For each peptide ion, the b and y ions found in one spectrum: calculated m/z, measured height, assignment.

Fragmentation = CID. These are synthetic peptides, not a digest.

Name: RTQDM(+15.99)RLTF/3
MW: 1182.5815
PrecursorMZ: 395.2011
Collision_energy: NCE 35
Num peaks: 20
166.086 28 y1+
193.611 1 b3++
251.124 1 b4++
258.156 1 b2+
267.134 6 y2+
324.642 3 b5++
342.181 2 y5++
380.218 5 y3+
386.215 19 b3+
399.694 1 y6++
402.693 3 b6++
459.235 11 b7++
463.724 1 y7++
501.242 21 b4+
509.759 100 b8++
514.247 1 y8++
536.319 3 y4+
648.277 1 b5+
683.354 1 y5+
798.381 1 y6+

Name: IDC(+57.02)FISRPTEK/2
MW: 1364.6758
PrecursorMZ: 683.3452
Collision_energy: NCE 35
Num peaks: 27
229.118 1 b2+
276.155 2 y2+
359.198 1 y6++
377.203 1 y3+
389.149 6 b3+
415.740 1 y7++
446.721 1 b7++
474.256 10 y4+
489.274 1 y8++
495.247 1 b8++
536.217 5 b4+
545.771 1 b9++
569.290 100 y9++
610.292 1 b10++
626.803 20 y10++
630.357 8 y5+
649.301 2 b5+
717.389 32 y6+
736.333 1 b6+
830.473 22 y7+
892.435 19 b7+
977.541 14 y8+
989.487 1 b8+
1090.535 3 b9+
1137.572 4 y9+
1219.578 9 b10+
1252.599 2 y10+

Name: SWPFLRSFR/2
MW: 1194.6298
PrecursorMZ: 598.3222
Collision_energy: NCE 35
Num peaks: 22
175.119 6 y1+
274.119 12 b2+
283.164 1 y4++
322.187 4 y2+
339.706 3 y5++
371.171 4 b3+
394.216 4 b6++
409.219 10 y3+
413.240 4 y6++
461.767 100 y7++
511.266 8 b8++
518.240 5 b4+
554.806 35 y8++
565.320 19 y4+
631.324 5 b5+
678.405 8 y5+
787.425 7 b6+
825.473 5 y6+
874.457 3 b7+
922.526 22 y7+
1021.525 18 b8+
1108.605 1 y8+

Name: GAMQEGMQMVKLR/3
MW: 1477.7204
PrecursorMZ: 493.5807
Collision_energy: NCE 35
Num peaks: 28
175.119 1 y1+
208.653 1 y3++
258.187 1 y4++
260.106 11 b3+
288.203 1 y2+
323.707 3 y5++
387.736 2 y6++
388.165 7 b4+
416.298 1 y3+
453.257 4 y7++
481.767 49 y8++
515.366 1 y4+
517.208 9 b5+
546.289 43 y9++
574.229 1 b6+
596.270 1 b11++
610.318 100 y10++
646.407 1 y5+
652.812 1 b12++
675.838 64 y11++
705.269 1 b7+
711.357 1 y12++
774.465 2 y6+
833.328 1 b8+
962.527 1 y8+
964.369 1 b9+
1063.437 1 b10+
1091.570 1 y9+

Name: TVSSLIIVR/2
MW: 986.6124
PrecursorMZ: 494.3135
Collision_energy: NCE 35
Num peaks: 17
175.119 3 y1+
201.123 27 b2+
274.187 8 y2+
288.155 3 b3+
307.223 1 y5++
375.187 1 b4+
387.271 12 y3+
394.255 3 y7++
488.271 1 b5+
500.355 24 y4+
601.356 5 b6+
613.440 6 y5+
700.472 7 y6+
714.440 3 b7+
787.504 100 y7+
813.508 2 b8+
886.572 1 y8+